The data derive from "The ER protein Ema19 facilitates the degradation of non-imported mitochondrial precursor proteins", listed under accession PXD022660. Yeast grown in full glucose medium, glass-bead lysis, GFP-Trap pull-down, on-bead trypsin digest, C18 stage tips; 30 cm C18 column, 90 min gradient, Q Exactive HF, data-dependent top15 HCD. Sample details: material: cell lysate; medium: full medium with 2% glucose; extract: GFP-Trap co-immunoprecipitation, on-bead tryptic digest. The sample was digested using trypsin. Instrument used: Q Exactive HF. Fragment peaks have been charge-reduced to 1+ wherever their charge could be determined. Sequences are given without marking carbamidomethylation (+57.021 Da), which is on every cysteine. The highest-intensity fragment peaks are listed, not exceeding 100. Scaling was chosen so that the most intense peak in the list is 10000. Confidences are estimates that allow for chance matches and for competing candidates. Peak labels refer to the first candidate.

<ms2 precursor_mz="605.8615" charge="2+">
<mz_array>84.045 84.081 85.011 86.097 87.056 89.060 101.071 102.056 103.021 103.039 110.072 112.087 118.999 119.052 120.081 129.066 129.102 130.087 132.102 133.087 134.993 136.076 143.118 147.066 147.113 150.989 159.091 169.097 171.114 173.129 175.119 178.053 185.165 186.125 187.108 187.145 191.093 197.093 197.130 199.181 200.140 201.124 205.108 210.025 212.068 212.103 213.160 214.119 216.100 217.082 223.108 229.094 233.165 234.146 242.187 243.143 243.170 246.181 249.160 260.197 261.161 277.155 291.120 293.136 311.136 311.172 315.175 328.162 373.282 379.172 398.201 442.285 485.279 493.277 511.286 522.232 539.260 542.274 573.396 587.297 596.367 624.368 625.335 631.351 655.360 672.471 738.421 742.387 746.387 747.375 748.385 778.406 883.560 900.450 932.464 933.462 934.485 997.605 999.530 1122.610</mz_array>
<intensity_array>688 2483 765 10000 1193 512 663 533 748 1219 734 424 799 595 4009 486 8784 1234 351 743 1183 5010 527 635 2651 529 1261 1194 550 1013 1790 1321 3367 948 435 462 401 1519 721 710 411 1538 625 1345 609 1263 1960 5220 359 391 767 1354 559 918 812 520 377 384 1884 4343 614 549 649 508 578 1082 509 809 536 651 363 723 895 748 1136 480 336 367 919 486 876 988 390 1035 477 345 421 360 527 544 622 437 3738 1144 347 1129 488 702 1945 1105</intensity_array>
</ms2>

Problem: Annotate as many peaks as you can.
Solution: [(132.102, "y1 +I"), (260.197, "y2 +K"), (373.282, "y3 +I"), (573.396, "y5 +SL"), (672.471, "y6 +V"), (883.560, "y8 +PN"), (442.285, "y8++"), (997.605, "y9 +N"), (214.119, "b2 +VN"), (328.162, "b3 +N"), (539.260, "b5 +PN"), (242.187, "y2-H2O"), (243.170, "y2-NH3"), (197.093, "b2-NH3"), (311.136, "b3-NH3"), (522.232, "b5-NH3"), (186.125, "a2"), (311.172, "PNV internal"), (398.201, "PNVS internal"), (511.286, "PNVSL internal"), (624.368, "PNVSLI internal"), (84.081, "imm K-NH3"), (86.097, "imm L/I"), (87.056, "imm N")]

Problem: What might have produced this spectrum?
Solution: VNNPNVSLIKI (99%)

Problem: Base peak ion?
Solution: The m/z 86.097 peak is imm L/I, meaning the immonium ion of leucine or isoleucine.

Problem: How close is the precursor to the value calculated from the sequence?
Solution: The theoretical m/z is 605.8613, which gives an error of +0.3 ppm.

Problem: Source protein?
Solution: Large ribosomal subunit protein eL33A (RPL33A, P05744, Saccharomyces cerevisiae), residues 22 to 32; it is shared, with other genes numbering 1.